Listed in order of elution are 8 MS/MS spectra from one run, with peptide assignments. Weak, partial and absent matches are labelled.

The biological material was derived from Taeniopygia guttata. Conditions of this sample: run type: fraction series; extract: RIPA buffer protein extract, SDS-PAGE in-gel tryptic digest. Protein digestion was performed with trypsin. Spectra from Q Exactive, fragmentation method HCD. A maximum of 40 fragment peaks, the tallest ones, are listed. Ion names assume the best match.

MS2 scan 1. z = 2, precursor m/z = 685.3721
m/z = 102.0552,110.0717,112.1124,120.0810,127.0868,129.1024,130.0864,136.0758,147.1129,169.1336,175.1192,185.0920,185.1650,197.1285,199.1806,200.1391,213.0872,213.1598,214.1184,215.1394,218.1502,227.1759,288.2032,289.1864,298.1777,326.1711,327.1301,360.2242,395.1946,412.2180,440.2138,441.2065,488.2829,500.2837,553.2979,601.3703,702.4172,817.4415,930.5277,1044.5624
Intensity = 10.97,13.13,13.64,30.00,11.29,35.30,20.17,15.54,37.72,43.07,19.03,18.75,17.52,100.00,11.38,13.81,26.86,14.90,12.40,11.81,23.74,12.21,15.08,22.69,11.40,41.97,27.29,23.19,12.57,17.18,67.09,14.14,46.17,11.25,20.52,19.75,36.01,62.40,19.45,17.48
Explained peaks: y1 147.1129, y2 218.1502, y3 289.1864, y4 360.2242, y6 488.2829, y7 601.3703, y8 702.4172, y9 817.4415, y10 930.5277, y11 1044.5624, b2 197.1285, b3 326.1711, b4 440.2138, b5 553.2979, y1-H2O 129.1024, y1-NH3 130.0864, y2-H2O 200.1391, a1 112.1124, a2 169.1336, a3 298.1777, a4 412.2180, AAA internal 214.1184, TL internal 215.1394, immonium E 102.0552
First choice: [Delta:H(2)C(2)]-LGENLDTLGAAAAK
Estimated probability: 0.90
Runners-up: nothing close

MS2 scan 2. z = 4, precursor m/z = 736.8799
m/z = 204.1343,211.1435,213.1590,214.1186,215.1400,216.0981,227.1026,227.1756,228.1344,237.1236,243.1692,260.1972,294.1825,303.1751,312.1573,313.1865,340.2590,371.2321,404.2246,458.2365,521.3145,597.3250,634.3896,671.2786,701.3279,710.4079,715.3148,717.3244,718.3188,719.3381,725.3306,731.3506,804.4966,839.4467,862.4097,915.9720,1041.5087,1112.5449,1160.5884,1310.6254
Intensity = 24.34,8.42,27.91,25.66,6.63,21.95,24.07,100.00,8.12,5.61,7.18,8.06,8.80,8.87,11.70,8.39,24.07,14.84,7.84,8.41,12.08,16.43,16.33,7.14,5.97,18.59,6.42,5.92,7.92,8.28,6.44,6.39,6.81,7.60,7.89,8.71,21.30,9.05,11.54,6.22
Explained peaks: y2 260.1972, y3++ 204.1343, y4 521.3145, y5 634.3896, y7 804.4966, b3 371.2321, b5 597.3250, b6 710.4079, b7 839.4467, b9 1041.5087, b10 1112.5449, y2-NH3 243.1692
First choice: KIEPELESDAPVTSHDSSTNGLINFIK via the M+3 peak
Estimated probability: 0.50
Runners-up: KIEPELESDAPVTSHDSSTN[Deamidated]GLINFIK via the M+2 peak (confidence 0.40)
A deamidated peptide is hard to tell from a heavier isotope of the unmodified one.

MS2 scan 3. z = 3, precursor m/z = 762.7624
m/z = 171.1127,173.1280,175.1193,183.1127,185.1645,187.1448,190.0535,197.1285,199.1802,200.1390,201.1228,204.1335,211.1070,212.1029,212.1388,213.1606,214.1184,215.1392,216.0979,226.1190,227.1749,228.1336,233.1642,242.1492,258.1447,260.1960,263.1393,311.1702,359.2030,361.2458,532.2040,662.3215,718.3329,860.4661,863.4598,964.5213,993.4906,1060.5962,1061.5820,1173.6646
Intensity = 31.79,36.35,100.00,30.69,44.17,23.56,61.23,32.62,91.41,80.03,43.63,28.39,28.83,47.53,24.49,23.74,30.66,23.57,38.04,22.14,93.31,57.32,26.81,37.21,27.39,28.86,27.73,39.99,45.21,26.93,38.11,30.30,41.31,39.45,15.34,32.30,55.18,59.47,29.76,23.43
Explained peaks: y2 260.1960, y3 361.2458, y8 860.4661, y10 1060.5962, y11 1173.6646, b2-CH4SO 212.1388, b21-H2O++ 1061.5820
First choice: KM[Oxidation]AGVAKPNVTISIN[Deamidated]GDVITIK
Estimated probability: 0.50
Runners-up: nothing close

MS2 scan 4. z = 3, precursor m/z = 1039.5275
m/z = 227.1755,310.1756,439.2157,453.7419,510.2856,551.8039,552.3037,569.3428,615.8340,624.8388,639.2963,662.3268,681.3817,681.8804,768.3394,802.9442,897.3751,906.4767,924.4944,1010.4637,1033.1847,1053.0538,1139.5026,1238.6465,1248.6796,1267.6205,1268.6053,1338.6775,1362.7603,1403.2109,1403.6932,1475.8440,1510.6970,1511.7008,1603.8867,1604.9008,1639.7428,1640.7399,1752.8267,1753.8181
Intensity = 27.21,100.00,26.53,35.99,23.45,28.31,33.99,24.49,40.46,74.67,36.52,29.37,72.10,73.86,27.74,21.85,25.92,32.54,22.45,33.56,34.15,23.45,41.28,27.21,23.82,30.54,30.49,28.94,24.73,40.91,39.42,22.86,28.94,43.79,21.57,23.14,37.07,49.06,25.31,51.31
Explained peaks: y2 310.1756, y3 439.2157, y5 639.2963, y6 768.3394, y7 897.3751, y8 1010.4637, y9 1139.5026, y10 1267.6205, y12 1510.6970, y13 1639.7428, y14 1752.8267, b5 569.3428, b8 906.4767, b8++ 453.7419, b9++ 510.2856, b11 1248.6796, b11++ 624.8388, b12++ 681.3817, b14 1603.8867, b5-NH3 552.3037, b10-H2O++ 551.8039, b11-H2O++ 615.8340, LL internal 227.1755, b12++ 13C 681.8804, y12 13C 1511.7008, b14 13C 1604.9008, y13 13C 1640.7399, y14 13C 1753.8181
First choice: RLEVAHAELTQLLENEKELEEAEEYK via the M+3 peak
Estimated probability: 0.55
Runners-up: RLEVAHAELTQLLEN[Deamidated]EKELEEAEEYK via the M+2 peak (confidence 0.40)
A deamidated peptide is hard to tell from a heavier isotope of the unmodified one.

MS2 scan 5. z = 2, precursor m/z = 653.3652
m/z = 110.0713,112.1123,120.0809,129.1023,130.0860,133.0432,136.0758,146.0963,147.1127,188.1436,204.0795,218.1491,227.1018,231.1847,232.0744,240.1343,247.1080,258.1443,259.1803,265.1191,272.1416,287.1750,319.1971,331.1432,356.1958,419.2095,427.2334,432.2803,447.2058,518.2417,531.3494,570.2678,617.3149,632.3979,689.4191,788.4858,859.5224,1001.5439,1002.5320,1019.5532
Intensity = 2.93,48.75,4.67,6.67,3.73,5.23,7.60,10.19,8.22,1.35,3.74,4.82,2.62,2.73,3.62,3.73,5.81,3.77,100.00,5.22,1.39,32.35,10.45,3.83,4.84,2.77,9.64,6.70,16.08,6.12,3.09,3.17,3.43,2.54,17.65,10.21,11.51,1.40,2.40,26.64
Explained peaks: y1 147.1127, y2 218.1491, y3 319.1971, y4 432.2803, y5 531.3494, y6 632.3979, y7 689.4191, y8 788.4858, y9 859.5224, y10 1019.5532, b2 287.1750, b3 447.2058, b4 518.2417, b5 617.3149, y1-H2O 129.1023, y1-NH3 130.0860, y10-H2O 1001.5439, y10-NH3 1002.5320, a1 146.0963, a2 259.1803, a3 419.2095, C[Carbamidomethyl]A-CO internal 204.0795, C[Carbamidomethyl]A internal 232.0744, VGT-H2O internal 240.1343, VGT internal 258.1443, C[Carbamidomethyl]AV internal 331.1432, immonium F 120.0809, immonium C(cam) 133.0432
First choice: [Delta:H(2)C(2)]-FLC[Carbamidomethyl]AVGTVLTAK
Estimated probability: 0.80
Runners-up: nothing close

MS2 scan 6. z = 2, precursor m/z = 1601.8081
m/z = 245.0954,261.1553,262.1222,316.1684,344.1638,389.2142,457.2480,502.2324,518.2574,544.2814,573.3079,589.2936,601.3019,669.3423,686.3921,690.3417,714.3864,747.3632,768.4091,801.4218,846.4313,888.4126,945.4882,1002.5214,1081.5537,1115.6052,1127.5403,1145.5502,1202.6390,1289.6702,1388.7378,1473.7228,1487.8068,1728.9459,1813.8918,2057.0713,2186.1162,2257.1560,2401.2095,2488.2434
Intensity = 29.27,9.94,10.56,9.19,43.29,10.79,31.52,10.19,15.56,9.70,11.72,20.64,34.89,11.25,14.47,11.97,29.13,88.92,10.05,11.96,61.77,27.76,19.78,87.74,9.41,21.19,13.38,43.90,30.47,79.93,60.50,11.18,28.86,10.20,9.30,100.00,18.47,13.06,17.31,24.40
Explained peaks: y2 261.1553, y3 389.2142, y4 518.2574, y5 589.2936, y6 690.3417, y7 747.3632, y8 846.4313, y10 1002.5214, y11 1115.6052, y12 1202.6390, y13 1289.6702, y14 1388.7378, y15 1487.8068, y17 1728.9459, y20 2057.0713, y21 2186.1162, y24 2401.2095, y25 2488.2434, b5 502.2324, b6 601.3019, b7 714.3864, b8 801.4218, b12 1145.5502, b18 1813.8918, b12-CH4SO 1081.5537, b12-H2O 1127.5403, a6 573.3079, a7 686.3921, PM[Oxidation] internal 245.0954, PM[Oxidation]V internal 344.1638, LPM[Oxidation]V internal 457.2480, PM[Oxidation]VLS internal 544.2814, PC[Carbamidomethyl]AQLV internal 669.3423
First choice: SGLPM[Oxidation]VLSGSAEPC[Carbamidomethyl]AQLVVSSIGVVGTAEQNK via the M+1 peak
Estimated probability: 0.95
Runners-up: nothing close

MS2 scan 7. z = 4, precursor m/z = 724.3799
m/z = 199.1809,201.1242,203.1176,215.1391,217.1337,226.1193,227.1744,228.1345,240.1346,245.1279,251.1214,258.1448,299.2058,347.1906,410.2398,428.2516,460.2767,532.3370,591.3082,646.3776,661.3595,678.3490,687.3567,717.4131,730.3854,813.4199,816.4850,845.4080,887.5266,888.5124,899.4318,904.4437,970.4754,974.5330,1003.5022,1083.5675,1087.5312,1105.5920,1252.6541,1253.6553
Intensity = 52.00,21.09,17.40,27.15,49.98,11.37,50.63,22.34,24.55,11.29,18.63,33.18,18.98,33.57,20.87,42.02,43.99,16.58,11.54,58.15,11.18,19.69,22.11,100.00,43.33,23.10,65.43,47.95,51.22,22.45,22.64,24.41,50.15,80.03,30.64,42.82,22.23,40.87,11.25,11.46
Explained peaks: y3 347.1906, y4 460.2767, y6 646.3776, y7 717.4131, y8 816.4850, y9 887.5266, y10 974.5330, y11 1105.5920, y12 1252.6541, b3 299.2058, b4 428.2516, b5 591.3082, b6 678.3490, b8 904.4437, b9 1003.5022, y2-H2O 258.1448, b4-H2O 410.2398, y12 13C 1253.6553
First choice: LGKEYSPEVHSAVDKFMSAVASVLAEK via the M+2 peak
Estimated probability: 0.99
Runners-up: nothing close

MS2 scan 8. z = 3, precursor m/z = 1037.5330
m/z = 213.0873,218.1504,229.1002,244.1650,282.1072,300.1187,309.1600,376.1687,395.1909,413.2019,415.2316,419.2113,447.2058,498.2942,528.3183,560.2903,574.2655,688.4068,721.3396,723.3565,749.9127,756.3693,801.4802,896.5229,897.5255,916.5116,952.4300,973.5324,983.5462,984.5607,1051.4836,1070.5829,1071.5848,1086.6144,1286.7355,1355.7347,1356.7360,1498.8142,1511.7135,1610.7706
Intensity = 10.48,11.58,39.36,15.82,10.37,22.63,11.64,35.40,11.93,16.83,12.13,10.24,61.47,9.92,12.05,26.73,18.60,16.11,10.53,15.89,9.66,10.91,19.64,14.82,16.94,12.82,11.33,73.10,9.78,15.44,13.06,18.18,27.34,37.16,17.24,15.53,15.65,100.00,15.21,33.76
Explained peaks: y2 218.1504, y6 688.4068, y7 801.4802, y8 916.5116, y9 973.5324, y10 1086.6144, y12 1286.7355, y14 1498.8142, y14++ 749.9127, b2 229.1002, b3 376.1687, b4 447.2058, b5 560.2903, b6 723.3565, b13 1511.7135, b14 1610.7706, a4 419.2113, PD internal 213.0873, PDS-H2O internal 282.1072, PDS internal 300.1187, PDSL internal 413.2019
First choice: PMFAIYTNVC[Carbamidomethyl]KDAVPDSLLGDLTQQLAK via the M+2 peak
Estimated probability: 0.99
Runners-up: nothing close